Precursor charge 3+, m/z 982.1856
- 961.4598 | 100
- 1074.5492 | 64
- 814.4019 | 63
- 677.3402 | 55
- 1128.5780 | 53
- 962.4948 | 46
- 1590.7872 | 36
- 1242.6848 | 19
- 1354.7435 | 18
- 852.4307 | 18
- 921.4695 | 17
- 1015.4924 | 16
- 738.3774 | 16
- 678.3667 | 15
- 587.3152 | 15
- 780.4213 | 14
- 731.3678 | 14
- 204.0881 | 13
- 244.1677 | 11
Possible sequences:
  LALSEEDKEIIIDSTNVIFHC[Carbamidomethyl]AATVR, probability 90%
PTMs: carbamidomethylation on C21 | Molecular formula: C128H210N34O43S | Precursor mass error: +11.5 ppm | Explained intensity: 75% | Bond coverage: 10 of 25 | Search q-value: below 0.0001 | Protein match: Fatty acyl-CoA reductase 1 (Far1, Q922J9) | Residues: 91-116 | Taxon: Mus musculus | Precursor neutral mass: 2943.535 Da | Order not shown by the fragments: L1-E9, S14-N16, C21-R26
What each peak is:
587.3152	y10(2+)
677.3402	y6
738.3774	y13(2+)
814.4019	y7
852.4307	y15(2+)
961.4598	y8
1015.4924	b9
1074.5492	y9
1128.5780	b10
1354.7435	b12
1590.7872	y14

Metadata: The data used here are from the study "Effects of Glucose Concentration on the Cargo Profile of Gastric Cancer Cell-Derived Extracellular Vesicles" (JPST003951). Species of origin: Mus musculus. Cleaved with trypsin. Instrument | Q Exactive.